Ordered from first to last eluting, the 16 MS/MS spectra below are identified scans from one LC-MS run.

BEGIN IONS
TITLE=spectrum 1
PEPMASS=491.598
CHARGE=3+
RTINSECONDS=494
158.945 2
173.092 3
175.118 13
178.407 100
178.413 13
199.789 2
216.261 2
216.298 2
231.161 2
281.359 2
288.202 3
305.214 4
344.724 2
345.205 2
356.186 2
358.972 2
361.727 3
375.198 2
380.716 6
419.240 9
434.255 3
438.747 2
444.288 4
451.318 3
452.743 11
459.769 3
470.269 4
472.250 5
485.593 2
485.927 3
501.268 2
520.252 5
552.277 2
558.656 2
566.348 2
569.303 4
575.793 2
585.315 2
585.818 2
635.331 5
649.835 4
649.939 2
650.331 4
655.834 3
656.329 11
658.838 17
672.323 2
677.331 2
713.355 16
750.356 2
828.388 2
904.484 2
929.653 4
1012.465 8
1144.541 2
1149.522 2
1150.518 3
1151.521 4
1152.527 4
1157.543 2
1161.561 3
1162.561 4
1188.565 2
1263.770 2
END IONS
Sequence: (+304.21)-RPSDSGPPAER
P(correct): 99%
Monoisotopic mass: 1471.7704 Da; Cleavages seen: 8 of 10; Protein: Rhotekin (RTKN, Q9BST9); Measured neutral mass: 1471.772 Da
Matched peaks: 175.118 = y1 | 231.161 = b1 2+ | 305.214 = whole tag | 375.198 = y3 | 380.716 = b4 2+ | 452.743 = b6 2+ | 472.250 = y4 | 485.593 = precursor-H2O 3+ | 485.927 = precursor-H2O 3+ M+1 | 501.268 = b7 2+ | 552.277 = y5-NH3 | 569.303 = y5 | 585.315 = b9 2+ | 585.818 = b9 2+ M+1 | 649.835 = b10 2+ | 713.355 = y7 | 828.388 = y8 | 904.484 = b6 | 1012.465 = y10

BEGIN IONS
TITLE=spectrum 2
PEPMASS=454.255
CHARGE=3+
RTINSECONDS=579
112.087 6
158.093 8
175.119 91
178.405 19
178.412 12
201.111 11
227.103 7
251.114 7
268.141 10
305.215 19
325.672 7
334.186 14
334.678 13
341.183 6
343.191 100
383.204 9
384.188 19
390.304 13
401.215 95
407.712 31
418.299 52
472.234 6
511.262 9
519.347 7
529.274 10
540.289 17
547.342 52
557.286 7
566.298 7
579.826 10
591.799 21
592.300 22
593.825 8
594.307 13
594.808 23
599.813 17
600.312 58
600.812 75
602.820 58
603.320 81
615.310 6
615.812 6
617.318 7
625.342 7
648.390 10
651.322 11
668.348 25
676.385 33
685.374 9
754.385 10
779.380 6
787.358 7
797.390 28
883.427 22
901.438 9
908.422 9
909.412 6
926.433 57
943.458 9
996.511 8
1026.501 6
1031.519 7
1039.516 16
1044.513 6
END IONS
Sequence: (+304.21)-LEEQRPER
P(correct): 99%
Monoisotopic mass: 1359.7431 Da; Cleavages seen: 5 of 7; Measured neutral mass: 1359.743 Da
Matched peaks: 112.087 = imm(R-NH3) | 158.093 = y1-NH3 | 175.119 = y1 | 201.111 = y3 2+ | 227.103 = internal PE | 305.215 = whole tag | 334.186 = y5-H2O 2+ | 334.678 = y5-NH3 2+ | 343.191 = y5 2+ | 383.204 = y3-H2O | 384.188 = y3-NH3 | 390.304 = a1 | 401.215 = y3 | 407.712 = y6 2+ | 418.299 = b1 | 472.234 = y7 2+ | 511.262 = internal EQRP | 519.347 = a2 | 540.289 = y4-NH3 | 547.342 = b2 | 593.825 = b7 2+ | 648.390 = a3 | 668.348 = y5-NH3 | 676.385 = b3 | 685.374 = y5 | 797.390 = y6-NH3 | 926.433 = y7-NH3 | 943.458 = y7

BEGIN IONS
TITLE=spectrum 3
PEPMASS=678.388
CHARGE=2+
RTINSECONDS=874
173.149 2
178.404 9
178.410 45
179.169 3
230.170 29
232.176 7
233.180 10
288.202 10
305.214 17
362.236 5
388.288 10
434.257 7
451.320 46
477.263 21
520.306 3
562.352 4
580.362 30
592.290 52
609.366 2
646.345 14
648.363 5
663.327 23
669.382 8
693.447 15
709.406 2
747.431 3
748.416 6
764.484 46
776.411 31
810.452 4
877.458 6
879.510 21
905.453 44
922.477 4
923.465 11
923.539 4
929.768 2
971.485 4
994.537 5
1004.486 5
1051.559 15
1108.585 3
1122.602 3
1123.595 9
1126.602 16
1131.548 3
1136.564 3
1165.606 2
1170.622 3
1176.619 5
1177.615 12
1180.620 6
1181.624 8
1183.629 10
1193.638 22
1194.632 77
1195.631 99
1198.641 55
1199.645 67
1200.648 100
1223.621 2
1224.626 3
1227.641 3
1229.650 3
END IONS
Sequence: (+304.21)-GDDALEK(+304.21)
P(correct): 99%
Monoisotopic mass: 1354.7589 Da; Cleavages seen: 6 of 6; Protein: Phosphoserine aminotransferase (PSAT1, Q9Y617); Measured neutral mass: 1354.761 Da
Matched peaks: 305.214 = whole tag | 362.236 = b1 | 451.320 = y1 | 477.263 = b2 | 562.352 = y2-H2O | 580.362 = y2 | 592.290 = b3 | 663.327 = b4 | 669.382 = precursor-H2O 2+ | 693.447 = y3 | 748.416 = a5 | 764.484 = y4 | 776.411 = b5 | 877.458 = a6 | 879.510 = y5 | 905.453 = b6 | 994.537 = y6

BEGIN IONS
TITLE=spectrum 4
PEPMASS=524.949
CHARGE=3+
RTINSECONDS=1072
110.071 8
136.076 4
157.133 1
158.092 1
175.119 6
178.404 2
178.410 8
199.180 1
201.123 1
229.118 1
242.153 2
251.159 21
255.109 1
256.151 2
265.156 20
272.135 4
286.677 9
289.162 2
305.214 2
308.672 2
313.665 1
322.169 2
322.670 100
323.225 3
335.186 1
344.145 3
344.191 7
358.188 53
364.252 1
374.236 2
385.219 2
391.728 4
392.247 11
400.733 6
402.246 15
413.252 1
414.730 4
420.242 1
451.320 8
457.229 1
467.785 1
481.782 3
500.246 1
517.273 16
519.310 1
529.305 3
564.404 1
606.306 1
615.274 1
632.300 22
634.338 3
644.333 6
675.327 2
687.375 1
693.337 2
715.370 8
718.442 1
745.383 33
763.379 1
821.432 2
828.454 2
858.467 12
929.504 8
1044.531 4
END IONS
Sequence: (+304.21)-SHDAIIDDLNR
P(correct): 99%
Monoisotopic mass: 1571.8228 Da; Cleavages seen: 10 of 10; Protein: Uveal autoantigen with coiled-coil domains and ankyrin repeats (UACA, Q9BZF9); Measured neutral mass: 1571.825 Da
Matched peaks: 110.071 = imm(H) | 158.092 = y1-NH3 | 175.119 = y1 | 201.123 = internal ID-CO | 229.118 = internal ID | 256.151 = b2-H2O 2+ | 265.156 = b2 2+ | 272.135 = y2-NH3 | 289.162 = y2 | 305.214 = whole tag | 313.665 = b3-H2O 2+ | 322.670 = b3 2+ | 344.145 = internal IDD | 358.188 = b4 2+ | 364.252 = a1 | 385.219 = y3-NH3 | 392.247 = b1 | 402.246 = y3 | 414.730 = b5 2+ | 457.229 = internal IIDD | 500.246 = y4-NH3 | 517.273 = y4 | 529.305 = b2 | 615.274 = y5-NH3 | 632.300 = y5 | 644.333 = b3 | 687.375 = a4 | 715.370 = b4 | 745.383 = y6 | 828.454 = b5 | 858.467 = y7 | 929.504 = y8 | 1044.531 = y9

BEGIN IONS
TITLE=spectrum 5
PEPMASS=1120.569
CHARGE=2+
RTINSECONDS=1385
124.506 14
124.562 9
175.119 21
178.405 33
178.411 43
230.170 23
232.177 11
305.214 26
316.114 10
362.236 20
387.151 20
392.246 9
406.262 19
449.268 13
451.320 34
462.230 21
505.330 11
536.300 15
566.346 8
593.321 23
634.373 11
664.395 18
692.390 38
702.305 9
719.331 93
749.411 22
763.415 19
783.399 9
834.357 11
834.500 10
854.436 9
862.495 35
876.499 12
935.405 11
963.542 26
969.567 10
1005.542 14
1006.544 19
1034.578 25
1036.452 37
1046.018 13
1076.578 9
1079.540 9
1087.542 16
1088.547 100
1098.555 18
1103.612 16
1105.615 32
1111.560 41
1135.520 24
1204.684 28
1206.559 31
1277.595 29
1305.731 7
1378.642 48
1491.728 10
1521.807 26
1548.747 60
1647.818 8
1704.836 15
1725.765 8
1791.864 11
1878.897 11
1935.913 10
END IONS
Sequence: (+304.21)-GSSGVGLTAAVTTDQETGER
P(correct): 99%
Monoisotopic mass: 2239.1253 Da; Cleavages seen: 16 of 19; Protein: DNA replication licensing factor MCM3 (MCM3, P25205); Measured neutral mass: 2239.123 Da
Matched peaks: 175.119 = y1 | 305.214 = whole tag | 362.236 = b1 | 449.268 = b2 | 462.230 = y4 | 536.300 = b3 | 593.321 = b4 | 664.395 = a5 | 692.390 = b5 | 702.305 = y6-NH3 | 719.331 = y6 | 749.411 = b6 | 834.357 = y7 | 834.500 = a7 | 862.495 = b7 | 935.405 = y8 | 963.542 = b8 | 1034.578 = b9 | 1036.452 = y9 | 1105.615 = b10 | 1111.560 = precursor-H2O 2+ | 1135.520 = y10 | 1204.684 = b11 | 1206.559 = y11 | 1277.595 = y12 | 1305.731 = b12 | 1378.642 = y13 | 1491.728 = y14 | 1521.807 = b14 | 1548.747 = y15 | 1647.818 = y16 | 1704.836 = y17 | 1791.864 = y18 | 1878.897 = y19

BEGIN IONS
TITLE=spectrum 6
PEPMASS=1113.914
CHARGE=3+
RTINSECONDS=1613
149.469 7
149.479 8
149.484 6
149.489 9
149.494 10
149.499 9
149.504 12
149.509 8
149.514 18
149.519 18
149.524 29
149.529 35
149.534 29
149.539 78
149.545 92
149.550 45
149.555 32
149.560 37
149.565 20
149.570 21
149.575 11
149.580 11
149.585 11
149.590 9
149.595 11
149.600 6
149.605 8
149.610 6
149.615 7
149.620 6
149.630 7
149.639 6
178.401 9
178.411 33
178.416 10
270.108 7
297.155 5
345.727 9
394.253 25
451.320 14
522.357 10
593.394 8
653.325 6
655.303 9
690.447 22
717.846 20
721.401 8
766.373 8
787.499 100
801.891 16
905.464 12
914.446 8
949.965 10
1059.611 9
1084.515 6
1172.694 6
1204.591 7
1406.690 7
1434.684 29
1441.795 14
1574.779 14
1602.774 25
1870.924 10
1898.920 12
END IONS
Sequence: (+304.21)-DRAEEPMATEPAPAGAPGDLGSQPPAAK(+304.21)
P(correct): 99%
Monoisotopic mass: 3338.7062 Da; Cleavages seen: 15 of 27; Protein: Clustered mitochondria protein homolog (CLUH, O75153); Measured neutral mass: 3338.720 Da
Matched peaks: 270.108 = internal PGD | 297.155 = internal APAG | 345.727 = y4 2+ | 394.253 = y5 2+ | 451.320 = y1 | 522.357 = y2 | 593.394 = y3 | 653.325 = b9 2+ | 690.447 = y4 | 717.846 = b10 2+ | 721.401 = y12 2+ | 766.373 = b11 2+ | 787.499 = y5 | 801.891 = b12 2+ | 905.464 = b5 | 914.446 = b15 2+ | 949.965 = b16 2+ | 1059.611 = y8 | 1084.515 = b19 2+ | 1172.694 = y9 | 1204.591 = b8 | 1406.690 = a10 | 1434.684 = b10 | 1441.795 = y12 | 1574.779 = a12 | 1602.774 = b12 | 1870.924 = a16 | 1898.920 = b16

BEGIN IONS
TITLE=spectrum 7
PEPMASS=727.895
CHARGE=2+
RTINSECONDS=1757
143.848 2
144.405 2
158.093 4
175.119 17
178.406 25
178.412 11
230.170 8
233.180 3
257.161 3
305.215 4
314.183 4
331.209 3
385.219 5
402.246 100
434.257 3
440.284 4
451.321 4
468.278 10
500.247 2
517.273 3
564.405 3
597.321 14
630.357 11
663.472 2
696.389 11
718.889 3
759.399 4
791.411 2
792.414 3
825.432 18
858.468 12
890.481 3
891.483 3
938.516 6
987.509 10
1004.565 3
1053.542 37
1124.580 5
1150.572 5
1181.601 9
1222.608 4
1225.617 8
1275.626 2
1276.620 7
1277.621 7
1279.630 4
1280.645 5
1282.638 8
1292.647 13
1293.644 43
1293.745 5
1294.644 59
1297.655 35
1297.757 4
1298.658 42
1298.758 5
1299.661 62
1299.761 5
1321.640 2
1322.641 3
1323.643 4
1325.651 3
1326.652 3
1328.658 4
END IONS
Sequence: (+304.21)-YEVELDAGVR
P(correct): 99%
Monoisotopic mass: 1453.7737 Da; Cleavages seen: 9 of 9; Protein: Solute carrier organic anion transporter family member 4A1 (SLCO4A1, Q96BD0); Measured neutral mass: 1453.775 Da
Matched peaks: 158.093 = y1-NH3 | 175.119 = y1 | 257.161 = y2-NH3 | 305.215 = whole tag | 314.183 = y3-NH3 | 331.209 = y3 | 385.219 = y4-NH3 | 402.246 = y4 | 440.284 = a1 | 468.278 = b1 | 500.247 = y5-NH3 | 517.273 = y5 | 597.321 = b2 | 630.357 = y6 | 696.389 = b3 | 718.889 = precursor-H2O 2+ | 759.399 = y7 | 825.432 = b4 | 858.468 = y8 | 938.516 = b5 | 987.509 = y9 | 1053.542 = b6 | 1124.580 = b7 | 1181.601 = b8

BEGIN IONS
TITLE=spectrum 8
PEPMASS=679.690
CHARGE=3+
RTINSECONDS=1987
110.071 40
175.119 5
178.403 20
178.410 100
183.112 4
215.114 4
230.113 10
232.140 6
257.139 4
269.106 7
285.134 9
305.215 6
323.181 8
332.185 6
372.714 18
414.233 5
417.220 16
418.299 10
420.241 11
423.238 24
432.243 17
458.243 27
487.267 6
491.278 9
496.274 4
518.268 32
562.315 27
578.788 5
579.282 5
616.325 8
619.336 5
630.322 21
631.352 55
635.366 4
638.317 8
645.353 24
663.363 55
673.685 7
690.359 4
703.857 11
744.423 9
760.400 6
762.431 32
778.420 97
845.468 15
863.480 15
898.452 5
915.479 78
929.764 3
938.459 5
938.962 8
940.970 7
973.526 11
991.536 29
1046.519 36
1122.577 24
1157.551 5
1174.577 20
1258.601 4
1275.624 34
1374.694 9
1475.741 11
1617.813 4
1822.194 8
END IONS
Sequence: (+304.21)-DAATVTQMHFLTGQGR
P(correct): 99%
Monoisotopic mass: 2036.0434 Da; Cleavages seen: 14 of 15; Protein: Lethal(2) giant larvae protein homolog 1 (LLGL1, Q15334); Measured neutral mass: 2036.048 Da
Matched peaks: 110.071 = imm(H) | 175.119 = y1 | 215.114 = y2-NH3 | 230.113 = internal TQ | 232.140 = y2 | 257.139 = internal HF-CO | 269.106 = internal MH | 285.134 = internal HF | 305.215 = whole tag | 417.220 = y4 | 420.241 = b1 | 458.243 = y8 2+ | 491.278 = b2 | 518.268 = y5 | 562.315 = b3 | 578.788 = y10-H2O 2+ | 579.282 = y10-NH3 2+ | 630.322 = b9 2+ | 631.352 = y6 | 635.366 = a4 | 638.317 = y11 2+ | 645.353 = b4-H2O | 663.363 = b4 | 673.685 = precursor-H2O 3+ | 703.857 = b10 2+ | 744.423 = b5-H2O | 760.400 = b11 2+ | 762.431 = b5 | 778.420 = y7 | 845.468 = b6-H2O | 863.480 = b6 | 898.452 = y8-NH3 | 915.479 = y8 | 973.526 = b7-H2O | 991.536 = b7 | 1046.519 = y9 | 1122.577 = b8 | 1157.551 = y10-NH3 | 1174.577 = y10 | 1258.601 = y11-NH3 | 1275.624 = y11 | 1374.694 = y12 | 1475.741 = y13 | 1617.813 = y15

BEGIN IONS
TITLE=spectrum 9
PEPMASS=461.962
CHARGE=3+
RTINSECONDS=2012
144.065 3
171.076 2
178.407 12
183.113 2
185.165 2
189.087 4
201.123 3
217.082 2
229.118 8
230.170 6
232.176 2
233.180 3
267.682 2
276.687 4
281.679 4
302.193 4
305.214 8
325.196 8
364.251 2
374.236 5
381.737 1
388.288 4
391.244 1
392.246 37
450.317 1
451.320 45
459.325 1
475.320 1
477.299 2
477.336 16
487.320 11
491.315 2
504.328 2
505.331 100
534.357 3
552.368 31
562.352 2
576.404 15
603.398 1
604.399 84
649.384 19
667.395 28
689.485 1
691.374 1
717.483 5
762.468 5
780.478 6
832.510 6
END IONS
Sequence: (+304.21)-SLVLDTK(+304.21)
P(correct): 98%
Monoisotopic mass: 1382.8630 Da; Cleavages seen: 6 of 6; Protein: Leukotriene A-4 hydrolase (LTA4H, P09960); Measured neutral mass: 1382.864 Da
Matched peaks: 189.087 = internal DT-CO | 201.123 = internal LD-CO | 217.082 = internal DT | 229.118 = internal LD | 267.682 = y2-H2O 2+ | 276.687 = y2 2+ | 305.214 = whole tag | 325.196 = y3-H2O 2+ | 364.251 = a1 | 381.737 = y4-H2O 2+ | 392.246 = b1 | 451.320 = y1 | 477.336 = a2 | 487.320 = b2-H2O | 505.331 = b2 | 534.357 = y2-H2O | 552.368 = y2 | 576.404 = a3 | 604.399 = b3 | 649.384 = y3-H2O | 667.395 = y3 | 689.485 = a4 | 717.483 = b4 | 762.468 = y4-H2O | 780.478 = y4 | 832.510 = b5

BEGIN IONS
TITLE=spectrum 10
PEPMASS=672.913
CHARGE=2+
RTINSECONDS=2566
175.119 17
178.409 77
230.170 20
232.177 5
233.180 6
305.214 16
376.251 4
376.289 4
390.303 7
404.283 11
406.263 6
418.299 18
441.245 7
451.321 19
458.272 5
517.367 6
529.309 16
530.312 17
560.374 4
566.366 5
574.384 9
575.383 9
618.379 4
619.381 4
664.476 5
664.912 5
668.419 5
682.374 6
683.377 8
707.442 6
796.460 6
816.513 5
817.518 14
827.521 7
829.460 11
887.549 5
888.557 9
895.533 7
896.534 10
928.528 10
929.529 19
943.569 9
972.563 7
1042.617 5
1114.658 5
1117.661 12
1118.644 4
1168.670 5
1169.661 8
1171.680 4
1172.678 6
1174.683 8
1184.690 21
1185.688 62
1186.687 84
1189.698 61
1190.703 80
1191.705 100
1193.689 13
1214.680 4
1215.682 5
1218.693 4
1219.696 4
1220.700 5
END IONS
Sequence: (+304.21)-LVGLEAPSVR
P(correct): 90%
Monoisotopic mass: 1343.8097 Da; Cleavages seen: 6 of 9; Protein: Retinol dehydrogenase 13 (RDH13, Q8NBN7); Measured neutral mass: 1343.811 Da
Matched peaks: 175.119 = y1 | 305.214 = whole tag | 390.303 = a1 | 418.299 = b1 | 441.245 = y4-NH3 | 458.272 = y4 | 517.367 = b2 | 529.309 = y5 | 574.384 = b3 | 816.513 = b5 | 887.549 = b6

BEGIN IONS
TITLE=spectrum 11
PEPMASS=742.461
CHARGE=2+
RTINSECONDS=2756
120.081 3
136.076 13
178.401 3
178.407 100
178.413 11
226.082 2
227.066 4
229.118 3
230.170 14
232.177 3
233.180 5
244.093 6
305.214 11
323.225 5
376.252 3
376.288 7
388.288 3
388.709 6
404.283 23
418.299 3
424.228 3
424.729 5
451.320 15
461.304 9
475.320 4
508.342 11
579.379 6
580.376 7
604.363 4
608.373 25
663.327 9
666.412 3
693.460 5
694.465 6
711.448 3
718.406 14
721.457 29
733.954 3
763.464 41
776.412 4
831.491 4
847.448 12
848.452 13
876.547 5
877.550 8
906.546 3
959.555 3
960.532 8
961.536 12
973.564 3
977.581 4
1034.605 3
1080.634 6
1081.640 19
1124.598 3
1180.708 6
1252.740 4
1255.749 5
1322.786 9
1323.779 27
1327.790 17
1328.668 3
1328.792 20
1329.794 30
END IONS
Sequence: (+304.21)-VGFLPSAGK(+304.21)
P(correct): 99%
Monoisotopic mass: 1482.9055 Da; Cleavages seen: 8 of 8; Protein: Acylamino-acid-releasing enzyme (APEH, P13798); Measured neutral mass: 1482.907 Da
Matched peaks: 120.081 = imm(F) | 305.214 = whole tag | 376.288 = a1 | 404.283 = b1 | 451.320 = y1 | 461.304 = b2 | 508.342 = y2 | 579.379 = y3 | 580.376 = a3 | 608.373 = b3 | 666.412 = y4 | 693.460 = a4 | 721.457 = b4 | 763.464 = y5 | 876.547 = y6 | 1080.634 = y8

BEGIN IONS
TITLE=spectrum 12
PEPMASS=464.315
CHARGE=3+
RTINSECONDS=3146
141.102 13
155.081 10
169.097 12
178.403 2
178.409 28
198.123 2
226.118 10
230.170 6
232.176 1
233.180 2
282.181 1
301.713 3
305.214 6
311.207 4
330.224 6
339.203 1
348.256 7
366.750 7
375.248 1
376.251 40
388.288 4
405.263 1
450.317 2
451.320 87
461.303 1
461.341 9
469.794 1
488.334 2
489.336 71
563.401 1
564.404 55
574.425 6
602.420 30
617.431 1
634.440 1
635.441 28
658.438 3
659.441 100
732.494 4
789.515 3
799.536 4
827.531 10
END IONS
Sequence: (+304.21)-ALLGPALK(+304.21)
P(correct): 99%
Monoisotopic mass: 1389.9205 Da; Cleavages seen: 7 of 7; Protein: Replication factor C subunit 2 (RFC2, P35250); Measured neutral mass: 1389.923 Da
Matched peaks: 141.102 = internal PA-CO | 155.081 = internal GP | 169.097 = internal PA | 226.118 = internal GPA | 282.181 = internal PAL | 305.214 = whole tag | 339.203 = internal LGPA | 348.256 = a1 | 366.750 = y4 2+ | 376.251 = b1 | 451.320 = y1 | 461.341 = a2 | 489.336 = b2 | 564.404 = y2 | 574.425 = a3 | 602.420 = b3 | 617.431 = y3-H2O | 635.441 = y3 | 659.441 = b4 | 732.494 = y4 | 789.515 = y5 | 799.536 = a6 | 827.531 = b6

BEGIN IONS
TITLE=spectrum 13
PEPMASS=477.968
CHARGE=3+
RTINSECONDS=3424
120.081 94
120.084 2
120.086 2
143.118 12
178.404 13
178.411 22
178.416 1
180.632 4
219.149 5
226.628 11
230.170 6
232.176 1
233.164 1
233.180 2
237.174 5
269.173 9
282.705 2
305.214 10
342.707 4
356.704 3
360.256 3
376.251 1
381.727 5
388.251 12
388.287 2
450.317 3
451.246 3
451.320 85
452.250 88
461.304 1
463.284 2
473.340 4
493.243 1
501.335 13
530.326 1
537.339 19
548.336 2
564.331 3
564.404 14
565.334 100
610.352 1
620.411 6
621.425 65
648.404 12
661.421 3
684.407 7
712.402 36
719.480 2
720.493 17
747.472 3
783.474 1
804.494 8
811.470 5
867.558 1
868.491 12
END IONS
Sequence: (+304.21)-M(+15.99)IFVGIK(+304.21)
P(correct): 99%
Monoisotopic mass: 1430.8816 Da; Cleavages seen: 6 of 6; Protein: Cytochrome c (CYCS, P99999); Measured neutral mass: 1430.882 Da
Matched peaks: 120.081 = imm(F) | 282.705 = y2 2+ | 305.214 = whole tag | 451.320 = y1 | 452.250 = b1 | 501.335 = b2-CH4SO | 537.339 = a2 | 564.404 = y2 | 565.334 = b2 | 621.425 = y3 | 648.404 = b3-CH4SO | 684.407 = a3 | 712.402 = b3 | 720.493 = y4 | 747.472 = b4-CH4SO | 783.474 = a4 | 804.494 = b5-CH4SO | 811.470 = b4 | 867.558 = y5 | 868.491 = b5

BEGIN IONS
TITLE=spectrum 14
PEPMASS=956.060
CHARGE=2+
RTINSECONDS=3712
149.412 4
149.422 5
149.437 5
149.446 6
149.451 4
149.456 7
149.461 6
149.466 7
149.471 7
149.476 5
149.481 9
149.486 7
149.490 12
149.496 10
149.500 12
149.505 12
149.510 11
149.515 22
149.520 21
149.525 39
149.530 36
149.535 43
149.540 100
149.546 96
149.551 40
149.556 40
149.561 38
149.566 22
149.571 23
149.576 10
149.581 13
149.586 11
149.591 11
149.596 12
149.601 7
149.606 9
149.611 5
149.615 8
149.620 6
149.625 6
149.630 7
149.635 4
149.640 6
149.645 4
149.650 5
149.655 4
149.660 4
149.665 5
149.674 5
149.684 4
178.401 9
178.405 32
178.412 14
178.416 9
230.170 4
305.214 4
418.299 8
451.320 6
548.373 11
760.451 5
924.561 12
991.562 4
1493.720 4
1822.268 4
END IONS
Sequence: (+304.21)-LM(+15.99)EIITVENPK(+304.21)
P(correct): 90%
Monoisotopic mass: 1910.1044 Da; Cleavages seen: 4 of 10; Protein: Golgi-specific brefeldin A-resistance guanine nucleotide exchange factor 1 (GBF1, Q92538); Measured neutral mass: 1910.105 Da
Matched peaks: 305.214 = whole tag | 418.299 = b1 | 451.320 = y1 | 548.373 = y2 | 991.562 = y6

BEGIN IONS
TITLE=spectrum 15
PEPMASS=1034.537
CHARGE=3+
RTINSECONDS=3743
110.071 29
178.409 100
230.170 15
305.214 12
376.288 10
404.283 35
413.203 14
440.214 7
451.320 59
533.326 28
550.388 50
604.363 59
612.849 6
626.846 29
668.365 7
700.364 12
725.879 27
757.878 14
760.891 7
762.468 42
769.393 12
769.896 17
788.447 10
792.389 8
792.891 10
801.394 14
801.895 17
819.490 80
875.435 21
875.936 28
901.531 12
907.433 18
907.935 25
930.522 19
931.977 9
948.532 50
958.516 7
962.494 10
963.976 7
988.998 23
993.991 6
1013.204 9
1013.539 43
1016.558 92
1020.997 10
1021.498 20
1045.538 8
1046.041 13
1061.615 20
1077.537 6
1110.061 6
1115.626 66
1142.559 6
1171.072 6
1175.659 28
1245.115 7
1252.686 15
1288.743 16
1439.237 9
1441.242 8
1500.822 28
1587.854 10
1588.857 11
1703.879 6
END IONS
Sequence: (+304.21)-VEAPSLDVHM(+15.99)DSPDINIEGPDVK(+304.21)
P(correct): 99%
Monoisotopic mass: 3100.5884 Da; Cleavages seen: 19 of 22; Protein: Neuroblast differentiation-associated protein AHNAK (AHNAK, Q09666); Measured neutral mass: 3100.589 Da
Matched peaks: 110.071 = imm(H) | 305.214 = whole tag | 376.288 = a1 | 404.283 = b1 | 413.203 = internal PSLD | 440.214 = internal PDIN | 451.320 = y1 | 533.326 = b2 | 550.388 = y2 | 604.363 = b3 | 626.846 = b9 2+ | 700.364 = b10 2+ | 757.878 = b11 2+ | 762.468 = y4 | 788.447 = b5 | 792.389 = b12-H2O 2+ | 792.891 = b12-H2O 2+ M+1 | 801.394 = b12 2+ | 801.895 = b12 2+ M+1 | 819.490 = y5 | 901.531 = b6 | 907.433 = b14 2+ | 907.935 = b14 2+ M+1 | 930.522 = y6-H2O | 948.532 = y6 | 963.976 = b15 2+ | 993.991 = y15 2+ | 1013.204 = precursor-CH4SO 3+ | 1016.558 = b7 | 1020.997 = b16 2+ | 1021.498 = b16 2+ M+1 | 1061.615 = y7 | 1077.537 = b17 2+ | 1115.626 = b8 | 1175.659 = y8 | 1252.686 = b9 | 1288.743 = y9 | 1500.822 = y11 | 1587.854 = y12 | 1588.857 = y12 M+1

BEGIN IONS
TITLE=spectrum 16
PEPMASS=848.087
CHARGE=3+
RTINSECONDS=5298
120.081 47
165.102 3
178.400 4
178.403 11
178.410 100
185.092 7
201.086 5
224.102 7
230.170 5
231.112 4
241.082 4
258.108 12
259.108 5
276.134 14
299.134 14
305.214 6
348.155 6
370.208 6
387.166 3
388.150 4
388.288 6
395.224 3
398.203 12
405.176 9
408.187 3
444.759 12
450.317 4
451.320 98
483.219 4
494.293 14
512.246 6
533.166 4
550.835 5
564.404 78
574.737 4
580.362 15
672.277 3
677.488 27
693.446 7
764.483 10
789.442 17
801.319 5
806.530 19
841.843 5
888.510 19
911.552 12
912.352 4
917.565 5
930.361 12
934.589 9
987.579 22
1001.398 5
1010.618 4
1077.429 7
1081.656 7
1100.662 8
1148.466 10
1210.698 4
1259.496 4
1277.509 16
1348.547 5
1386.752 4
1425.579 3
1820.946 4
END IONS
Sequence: (+42.01)-AAPSGGVNC(+57.02)EEFAEFQELLK(+304.21)
P(correct): 90%
Monoisotopic mass: 2541.2382 Da; Cleavages seen: 9 of 19; Protein: Protein MIX23 (MIX23, Q4VC31); Measured neutral mass: 2541.239 Da
Matched peaks: 120.081 = imm(F) | 185.092 = b2 | 299.134 = internal PSGG | 305.214 = whole tag | 348.155 = internal EFA | 387.166 = internal EFQ-H2O | 398.203 = internal PSGGV | 405.176 = internal EFQ | 408.187 = b5-H2O | 451.320 = y1 | 483.219 = b6 | 512.246 = internal PSGGVN | 533.166 = internal NC(+57.02)EE | 564.404 = y2 | 677.488 = y3 | 806.530 = y4 | 917.565 = y5-NH3 | 934.589 = y5 | 1081.656 = y6 | 1210.698 = y7

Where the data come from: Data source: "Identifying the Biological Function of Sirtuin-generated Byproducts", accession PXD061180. Sample origin: Homo sapiens. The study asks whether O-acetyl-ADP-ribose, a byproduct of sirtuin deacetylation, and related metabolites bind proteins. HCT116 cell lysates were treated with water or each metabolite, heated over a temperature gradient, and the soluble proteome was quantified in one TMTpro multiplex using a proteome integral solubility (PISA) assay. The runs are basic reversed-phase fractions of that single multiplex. Conditions of this sample: strain: HCT116; material: cell lysate; extract: soluble fraction after 48-58 °C heat gradient; multiplexed treatments: water control, O-acetyl-ADP-ribose, ADP-ribose, nicotinamide, NAD, AMP (1 mM each). Peptides were produced with trypsin as the protease. Acquired on Orbitrap Fusion Lumos with HCD.